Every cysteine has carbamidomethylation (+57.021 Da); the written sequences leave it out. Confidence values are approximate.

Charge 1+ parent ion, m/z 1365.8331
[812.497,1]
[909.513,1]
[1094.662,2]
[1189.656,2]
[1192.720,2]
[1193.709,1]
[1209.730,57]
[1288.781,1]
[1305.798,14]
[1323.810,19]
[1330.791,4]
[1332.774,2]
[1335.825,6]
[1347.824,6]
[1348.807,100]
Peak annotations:
y7	812.50
y11	1209.73
b10	1094.66
y8-NH3	909.51
y11-NH3	1192.72
precursor-H2O	1347.82
precursor-NH3	1348.81
Sequence: RGILNLVQISPR
Est. probability: 0.90
Explained intensity: 78% | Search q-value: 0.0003 | Protein match: Vitellogenin (NEMVEDRAFT_v1g205229, A7S177) | Order not shown by the fragments: G2-N5, L6-S10, P11-R12

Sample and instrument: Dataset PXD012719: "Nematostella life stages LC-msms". The origin of the sample is Nematostella vectensis. Digested with trypsin. MS/MS acquired on Q Exactive. Fragments with a clear isotope pattern were recalculated as singly charged ions.